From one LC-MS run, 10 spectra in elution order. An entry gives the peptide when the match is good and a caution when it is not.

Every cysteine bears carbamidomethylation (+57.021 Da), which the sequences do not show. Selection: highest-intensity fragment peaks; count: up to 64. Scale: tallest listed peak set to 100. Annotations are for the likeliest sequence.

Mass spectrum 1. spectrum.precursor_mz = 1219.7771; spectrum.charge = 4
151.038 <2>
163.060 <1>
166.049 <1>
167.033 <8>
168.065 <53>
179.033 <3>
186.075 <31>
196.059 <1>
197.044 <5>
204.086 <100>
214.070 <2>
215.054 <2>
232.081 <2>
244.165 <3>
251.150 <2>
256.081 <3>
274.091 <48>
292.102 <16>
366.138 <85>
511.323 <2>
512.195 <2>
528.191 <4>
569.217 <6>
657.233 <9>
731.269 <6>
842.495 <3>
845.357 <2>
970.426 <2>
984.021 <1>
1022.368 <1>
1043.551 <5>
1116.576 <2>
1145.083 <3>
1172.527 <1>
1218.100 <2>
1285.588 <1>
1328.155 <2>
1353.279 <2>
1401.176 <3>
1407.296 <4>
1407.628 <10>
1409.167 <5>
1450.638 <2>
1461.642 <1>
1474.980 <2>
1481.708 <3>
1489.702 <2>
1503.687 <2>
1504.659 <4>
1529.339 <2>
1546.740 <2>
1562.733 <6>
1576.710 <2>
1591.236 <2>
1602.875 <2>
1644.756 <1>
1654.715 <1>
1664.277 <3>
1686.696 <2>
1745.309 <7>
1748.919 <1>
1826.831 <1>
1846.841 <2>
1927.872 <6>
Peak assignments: -
Sequences that fit: no reliable match
Precursor neutral mass: 4875.079 Da

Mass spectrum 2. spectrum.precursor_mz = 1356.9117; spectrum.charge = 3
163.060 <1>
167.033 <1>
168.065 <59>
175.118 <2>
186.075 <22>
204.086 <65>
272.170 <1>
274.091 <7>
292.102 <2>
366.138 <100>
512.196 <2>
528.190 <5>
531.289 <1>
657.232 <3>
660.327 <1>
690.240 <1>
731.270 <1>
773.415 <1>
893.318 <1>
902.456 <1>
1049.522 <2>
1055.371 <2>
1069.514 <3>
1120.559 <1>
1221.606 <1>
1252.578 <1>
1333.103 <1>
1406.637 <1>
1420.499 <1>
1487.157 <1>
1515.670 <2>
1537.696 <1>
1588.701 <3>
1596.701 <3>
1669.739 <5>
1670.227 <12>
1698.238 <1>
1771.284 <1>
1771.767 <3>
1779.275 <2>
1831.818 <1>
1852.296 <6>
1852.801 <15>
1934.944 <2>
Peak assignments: 175.12 y_1, 531.29 y_4, 660.33 y_5, 773.42 y_6, 902.46 y_7, 1049.52 y_8, 1120.56 y_9, 1221.61 y_10, 168.07 HexNAc-2H2O, 186.08 HexNAc-H2O, 204.09 HexNAc, 366.14 HexHexNAc, 512.20 HexHexNAcFuc, 528.19 Hex2HexNAc, 1069.51 Y1²⁺, 1333.10 Y4²⁺, 1934.94 Y0
Sequences that fit:
1. TLAGENQTAFEIEELNR with an N-glycan of about 2134 Da, composition not settled (fairly confident, 90%)
Precursor neutral mass: 4067.713 Da

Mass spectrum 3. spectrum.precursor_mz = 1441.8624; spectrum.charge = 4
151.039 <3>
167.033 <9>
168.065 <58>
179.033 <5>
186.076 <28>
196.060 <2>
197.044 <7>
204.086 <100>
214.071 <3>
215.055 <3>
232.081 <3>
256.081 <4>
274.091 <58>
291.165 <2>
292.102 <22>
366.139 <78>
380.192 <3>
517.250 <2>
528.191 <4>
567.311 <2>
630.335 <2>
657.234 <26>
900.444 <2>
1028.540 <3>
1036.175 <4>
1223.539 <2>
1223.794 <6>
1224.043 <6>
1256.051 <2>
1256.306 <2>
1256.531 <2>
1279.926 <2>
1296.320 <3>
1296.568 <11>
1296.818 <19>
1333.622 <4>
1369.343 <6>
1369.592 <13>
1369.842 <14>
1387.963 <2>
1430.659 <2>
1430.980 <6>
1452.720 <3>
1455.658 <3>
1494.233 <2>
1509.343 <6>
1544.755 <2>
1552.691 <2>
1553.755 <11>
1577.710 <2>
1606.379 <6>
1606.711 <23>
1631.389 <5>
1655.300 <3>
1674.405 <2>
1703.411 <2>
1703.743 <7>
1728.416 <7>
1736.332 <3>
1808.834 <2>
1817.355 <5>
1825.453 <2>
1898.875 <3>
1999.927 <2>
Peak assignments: 291.17 y_3, 567.31 y_5, 900.44 y_8, 1028.54 y_9, 380.19 b_3, 517.25 b_4, 630.34 b_5, 168.07 HexNAc-2H2O, 186.08 HexNAc-H2O, 204.09 HexNAc, 274.09 NeuAc-H2O, 292.10 NeuAc, 366.14 HexHexNAc, 528.19 Hex2HexNAc, 657.23 HexHexNAcNeuAc, 1036.18 Y1³⁺, 1553.76 Y1²⁺, 1655.30 Y2²⁺, 1736.33 Y3²⁺, 1817.36 Y4²⁺
Sequences that fit:
1. ELHHLQEQN[Glycan:HexNAc5Hex6NeuAc3]VSNAFLDKGEFYIGSK (fairly confident, 90%)
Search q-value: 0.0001
Precursor neutral mass: 5763.420 Da

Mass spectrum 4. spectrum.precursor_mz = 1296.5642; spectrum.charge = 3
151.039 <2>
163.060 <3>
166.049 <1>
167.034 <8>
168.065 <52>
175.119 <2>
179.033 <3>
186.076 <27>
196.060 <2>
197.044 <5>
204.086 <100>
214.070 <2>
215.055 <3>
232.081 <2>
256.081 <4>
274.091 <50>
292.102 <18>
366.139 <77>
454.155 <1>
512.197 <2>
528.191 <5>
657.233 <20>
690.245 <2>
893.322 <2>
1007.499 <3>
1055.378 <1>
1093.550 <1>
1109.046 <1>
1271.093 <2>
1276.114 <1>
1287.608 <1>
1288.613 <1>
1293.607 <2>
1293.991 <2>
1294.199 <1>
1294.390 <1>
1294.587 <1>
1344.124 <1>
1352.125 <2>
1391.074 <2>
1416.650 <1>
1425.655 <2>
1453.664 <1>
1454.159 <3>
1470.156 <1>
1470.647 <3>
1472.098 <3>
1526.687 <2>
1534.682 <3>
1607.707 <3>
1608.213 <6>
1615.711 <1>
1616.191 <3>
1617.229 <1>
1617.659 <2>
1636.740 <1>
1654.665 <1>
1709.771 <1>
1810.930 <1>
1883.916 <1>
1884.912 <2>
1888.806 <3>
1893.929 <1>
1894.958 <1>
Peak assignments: -
Sequences that fit: not identified
Precursor neutral mass: 3886.671 Da

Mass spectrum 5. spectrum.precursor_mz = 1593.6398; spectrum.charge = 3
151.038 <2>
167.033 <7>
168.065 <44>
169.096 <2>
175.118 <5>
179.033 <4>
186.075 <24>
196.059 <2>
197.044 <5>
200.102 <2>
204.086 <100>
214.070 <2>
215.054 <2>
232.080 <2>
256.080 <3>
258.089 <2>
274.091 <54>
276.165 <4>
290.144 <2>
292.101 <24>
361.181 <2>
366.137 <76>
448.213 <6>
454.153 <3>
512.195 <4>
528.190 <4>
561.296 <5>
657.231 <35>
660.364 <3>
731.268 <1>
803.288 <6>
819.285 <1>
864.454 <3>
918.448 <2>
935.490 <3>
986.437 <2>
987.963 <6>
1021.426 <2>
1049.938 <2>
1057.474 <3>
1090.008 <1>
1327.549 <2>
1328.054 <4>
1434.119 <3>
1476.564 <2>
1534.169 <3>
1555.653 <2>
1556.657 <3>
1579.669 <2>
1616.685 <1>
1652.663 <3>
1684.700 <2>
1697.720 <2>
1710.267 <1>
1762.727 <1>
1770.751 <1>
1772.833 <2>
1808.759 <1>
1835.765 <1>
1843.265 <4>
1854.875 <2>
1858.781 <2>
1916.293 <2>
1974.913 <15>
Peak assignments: -
Sequences that fit: unknown
Precursor neutral mass: 4777.898 Da

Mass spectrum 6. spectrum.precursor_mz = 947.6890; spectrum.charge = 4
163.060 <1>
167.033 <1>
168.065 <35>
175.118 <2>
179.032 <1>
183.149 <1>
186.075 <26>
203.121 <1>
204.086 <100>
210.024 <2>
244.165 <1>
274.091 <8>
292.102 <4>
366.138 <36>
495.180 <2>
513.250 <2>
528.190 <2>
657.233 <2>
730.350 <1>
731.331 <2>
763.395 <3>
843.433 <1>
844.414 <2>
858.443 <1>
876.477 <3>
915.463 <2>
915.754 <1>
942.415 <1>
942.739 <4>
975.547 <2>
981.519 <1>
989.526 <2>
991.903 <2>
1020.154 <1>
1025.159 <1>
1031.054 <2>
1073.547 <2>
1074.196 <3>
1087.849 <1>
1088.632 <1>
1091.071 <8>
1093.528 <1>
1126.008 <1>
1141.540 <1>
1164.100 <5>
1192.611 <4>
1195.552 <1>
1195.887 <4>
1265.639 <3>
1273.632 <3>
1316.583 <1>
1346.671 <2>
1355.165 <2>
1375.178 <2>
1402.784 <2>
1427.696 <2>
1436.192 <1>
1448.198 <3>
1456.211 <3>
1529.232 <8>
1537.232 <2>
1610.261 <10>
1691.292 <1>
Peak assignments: 175.12 y_1, 513.25 y_4, 763.40 y_6, 876.48 y_7, 975.55 y_8, 1088.63 y_9, 1402.78 y_12, 168.07 HexNAc-2H2O, 186.08 HexNAc-H2O, 204.09 HexNAc, 366.14 HexHexNAc, 528.19 Hex2HexNAc, 989.53 Y0²⁺, 1091.07 Y1²⁺, 1164.10 Y1+Fuc²⁺, 1192.61 Y2²⁺, 1265.64 Y2+Fuc²⁺, 1273.63 Y3²⁺
Sequences that fit:
1. NSFNISNLLVLHLSHNR carrying about 1810 Da of N-glycan of unsettled composition (fairly confident, 90%)
Precursor neutral mass: 3786.727 Da

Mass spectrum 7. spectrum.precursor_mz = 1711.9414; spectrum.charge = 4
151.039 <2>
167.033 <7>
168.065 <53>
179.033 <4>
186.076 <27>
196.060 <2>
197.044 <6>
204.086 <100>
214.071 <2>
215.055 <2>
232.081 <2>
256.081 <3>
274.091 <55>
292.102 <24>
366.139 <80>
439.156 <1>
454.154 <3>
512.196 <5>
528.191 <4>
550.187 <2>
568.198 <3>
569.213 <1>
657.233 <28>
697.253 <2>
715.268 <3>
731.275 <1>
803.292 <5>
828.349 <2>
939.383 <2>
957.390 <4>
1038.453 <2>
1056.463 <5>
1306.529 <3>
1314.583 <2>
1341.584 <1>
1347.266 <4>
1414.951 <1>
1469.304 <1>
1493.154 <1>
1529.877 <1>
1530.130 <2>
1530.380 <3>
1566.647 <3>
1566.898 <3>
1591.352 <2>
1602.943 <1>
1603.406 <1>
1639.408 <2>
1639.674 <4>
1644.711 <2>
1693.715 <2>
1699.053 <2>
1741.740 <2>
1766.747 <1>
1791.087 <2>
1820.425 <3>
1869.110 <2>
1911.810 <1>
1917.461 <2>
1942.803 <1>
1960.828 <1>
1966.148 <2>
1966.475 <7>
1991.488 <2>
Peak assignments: -
Sequences that fit: unknown
Precursor neutral mass: 6843.736 Da

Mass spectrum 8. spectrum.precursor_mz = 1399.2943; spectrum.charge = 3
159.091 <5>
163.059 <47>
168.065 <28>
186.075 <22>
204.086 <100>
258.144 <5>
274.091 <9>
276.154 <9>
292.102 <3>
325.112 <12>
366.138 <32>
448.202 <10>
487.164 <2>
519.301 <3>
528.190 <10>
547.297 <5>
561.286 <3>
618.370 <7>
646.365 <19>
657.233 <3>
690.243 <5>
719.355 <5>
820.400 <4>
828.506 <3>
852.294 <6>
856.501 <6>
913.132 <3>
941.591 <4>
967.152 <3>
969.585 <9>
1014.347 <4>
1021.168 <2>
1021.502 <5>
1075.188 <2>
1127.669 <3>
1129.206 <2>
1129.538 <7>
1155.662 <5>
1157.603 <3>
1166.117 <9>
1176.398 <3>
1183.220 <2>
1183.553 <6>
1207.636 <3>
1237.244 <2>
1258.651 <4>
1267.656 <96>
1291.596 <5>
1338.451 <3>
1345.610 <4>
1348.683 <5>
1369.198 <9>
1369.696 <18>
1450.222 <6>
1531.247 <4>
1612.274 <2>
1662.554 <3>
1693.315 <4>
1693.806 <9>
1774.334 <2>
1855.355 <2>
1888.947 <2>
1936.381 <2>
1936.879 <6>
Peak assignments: 276.15 y_2, 448.20 y_4, 561.29 y_5, 719.36 y_7, 820.40 y_8, 547.30 b_4, 646.37 b_5, 856.50 b_7, 969.59 b_8, 1155.66 b_9, 258.14 y_2-H2O, 519.30 a_4, 618.37 a_5, 828.51 a_7, 941.59 a_8, 1127.67 a_9, 168.07 HexNAc-2H2O, 186.08 HexNAc-H2O, 204.09 HexNAc, 366.14 HexHexNAc, 528.19 Hex2HexNAc, 913.13 Y2³⁺, 967.15 Y3³⁺, 1021.17 Y4³⁺, 1075.19 Y5³⁺, 1166.12 Y0²⁺, 1267.66 Y1²⁺, 1369.20 Y2²⁺, 1450.22 Y3²⁺, 1531.25 Y4²⁺, 1612.27 Y5²⁺, 159.09 W immonium, 1021.50 Y4³⁺+i, 1369.70 Y2²⁺+i
Sequences that fit:
1. RNYIVPILWLNETGTIGDEK, glycosylated (about 1865 Da of glycan, composition uncertain) (fairly confident, 90%)
Precursor neutral mass: 4194.861 Da

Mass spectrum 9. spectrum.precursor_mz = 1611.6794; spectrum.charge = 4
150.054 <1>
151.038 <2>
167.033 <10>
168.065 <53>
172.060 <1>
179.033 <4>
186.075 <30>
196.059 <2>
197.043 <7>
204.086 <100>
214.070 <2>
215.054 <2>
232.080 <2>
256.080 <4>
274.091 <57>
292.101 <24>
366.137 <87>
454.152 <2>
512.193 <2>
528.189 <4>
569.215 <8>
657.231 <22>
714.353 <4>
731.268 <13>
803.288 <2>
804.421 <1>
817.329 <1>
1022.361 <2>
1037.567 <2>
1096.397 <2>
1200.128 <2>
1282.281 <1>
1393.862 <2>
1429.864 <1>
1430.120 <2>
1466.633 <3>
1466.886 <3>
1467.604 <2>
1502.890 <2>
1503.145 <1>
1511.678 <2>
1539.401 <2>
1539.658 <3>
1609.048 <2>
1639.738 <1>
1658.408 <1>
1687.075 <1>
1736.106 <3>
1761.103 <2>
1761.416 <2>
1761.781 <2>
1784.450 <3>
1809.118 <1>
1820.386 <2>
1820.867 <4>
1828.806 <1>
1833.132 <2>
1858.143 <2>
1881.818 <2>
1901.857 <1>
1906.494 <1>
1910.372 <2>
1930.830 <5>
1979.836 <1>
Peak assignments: -
Sequences that fit: no peptide assigned
Precursor neutral mass: 6442.688 Da

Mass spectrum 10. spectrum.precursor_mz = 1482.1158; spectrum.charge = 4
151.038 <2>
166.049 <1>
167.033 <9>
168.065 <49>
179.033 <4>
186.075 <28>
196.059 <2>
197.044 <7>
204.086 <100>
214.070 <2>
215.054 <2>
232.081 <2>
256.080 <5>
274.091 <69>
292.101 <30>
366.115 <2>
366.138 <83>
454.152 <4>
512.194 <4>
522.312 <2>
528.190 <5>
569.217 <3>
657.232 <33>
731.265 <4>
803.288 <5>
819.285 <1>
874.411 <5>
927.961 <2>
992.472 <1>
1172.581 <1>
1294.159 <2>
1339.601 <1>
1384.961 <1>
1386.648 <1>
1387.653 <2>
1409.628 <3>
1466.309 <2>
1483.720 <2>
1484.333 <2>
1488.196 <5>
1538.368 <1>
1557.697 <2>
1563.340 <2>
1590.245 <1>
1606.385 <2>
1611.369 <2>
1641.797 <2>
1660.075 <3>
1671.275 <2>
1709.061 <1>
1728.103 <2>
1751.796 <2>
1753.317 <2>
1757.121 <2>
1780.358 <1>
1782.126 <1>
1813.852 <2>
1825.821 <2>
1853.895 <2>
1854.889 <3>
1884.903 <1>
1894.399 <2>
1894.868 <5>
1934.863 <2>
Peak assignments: -
Sequences that fit: no reliable match
Precursor neutral mass: 5924.434 Da

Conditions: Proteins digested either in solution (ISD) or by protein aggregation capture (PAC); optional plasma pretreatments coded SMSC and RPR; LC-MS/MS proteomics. Digestion of the proteins employed trypsin. Fragmentation was carried out by HCD.